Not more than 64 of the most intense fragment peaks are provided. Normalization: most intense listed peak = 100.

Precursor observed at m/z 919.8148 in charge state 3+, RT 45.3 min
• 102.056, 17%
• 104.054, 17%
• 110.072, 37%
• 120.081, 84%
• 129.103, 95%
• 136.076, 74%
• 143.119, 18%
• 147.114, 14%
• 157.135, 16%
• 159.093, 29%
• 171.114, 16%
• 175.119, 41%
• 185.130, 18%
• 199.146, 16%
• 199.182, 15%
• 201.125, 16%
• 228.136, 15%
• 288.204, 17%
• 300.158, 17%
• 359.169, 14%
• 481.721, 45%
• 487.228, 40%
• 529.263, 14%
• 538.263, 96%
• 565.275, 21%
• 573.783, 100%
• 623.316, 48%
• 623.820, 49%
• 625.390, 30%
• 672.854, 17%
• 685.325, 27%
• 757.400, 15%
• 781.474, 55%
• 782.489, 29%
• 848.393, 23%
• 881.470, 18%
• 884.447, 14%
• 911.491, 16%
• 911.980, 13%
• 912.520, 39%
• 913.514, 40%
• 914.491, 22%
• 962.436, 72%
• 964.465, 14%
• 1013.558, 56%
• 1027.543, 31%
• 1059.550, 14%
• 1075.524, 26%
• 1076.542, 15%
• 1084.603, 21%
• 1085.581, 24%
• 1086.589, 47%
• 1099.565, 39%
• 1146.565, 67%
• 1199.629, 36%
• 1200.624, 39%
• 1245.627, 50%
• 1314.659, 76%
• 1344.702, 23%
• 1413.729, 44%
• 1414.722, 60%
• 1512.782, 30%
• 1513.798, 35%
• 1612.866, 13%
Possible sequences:
- RSDGAPTYNLAVVVDDATMGVTHVLR: 0.99
Molecular formula: C118H193N35O39S; Theoretical neutral mass: 2756.3916 Da; Precursor error: +11.2 ppm; Cleavages seen: 18 of 25; Source protein: Glutamate--tRNA ligase (gltX, Q728Q1); Residues: 173-198; Species: Nitratidesulfovibrio vulgaris; Observed mass: 2756.423 Da; Stretches of unproven order: R1-D3, G4-A5, P6-T7, G20-V21, T22-V24
Identified fragments: 573.783 -> b11++ | 538.263 -> b10++ | 1314.659 -> y12 | 136.076 -> imm. Y | 962.436 -> b9 | 1146.565 -> b11 | 1414.722 -> y13 isotope | 1013.558 -> y9 | 781.474 -> y7 | 1245.627 -> b12 | 623.820 -> b12++ isotope | 623.316 -> b12++ | 481.721 -> b9++ | 1413.729 -> y13 | 175.119 -> y1 | 487.228 -> b5 | 1200.624 -> y11 isotope | 912.520 -> y8 | 110.072 -> imm. H | 1199.629 -> y11 | 1513.798 -> y14 isotope | 625.390 -> y5 | 1512.782 -> y14 | 685.325 -> b7 | 1075.524 -> b10 | 1344.702 -> b13 | 848.393 -> b8 | 1084.603 -> y10 | 565.275 -> b11-NH3++ | 143.119 -> int AV-CO | 185.130 -> int LA | 288.204 -> y2 | 672.854 -> b13++ | 104.054 -> imm. M | 171.114 -> int AV | 199.146 -> int VV | 201.125 -> int VT | 157.135 -> int LA-CO | 228.136 -> int NL | 359.169 -> b3 | 529.263 -> b10-H2O++

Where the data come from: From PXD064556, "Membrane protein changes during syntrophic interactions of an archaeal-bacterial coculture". Organisms in this study: Nitratidesulfovibrio vulgaris str. Hildenborough and Methanococcus maripaludis S2. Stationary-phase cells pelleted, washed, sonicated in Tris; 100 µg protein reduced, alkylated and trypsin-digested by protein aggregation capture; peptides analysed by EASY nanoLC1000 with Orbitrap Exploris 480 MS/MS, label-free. Conditions of this sample: material: whole cells; medium: CCMA medium, anaerobic, 37 °C; time: stationary phase. Digestion: trypsin. Mass spectrometer Orbitrap Exploris 480, fragmentation HCD.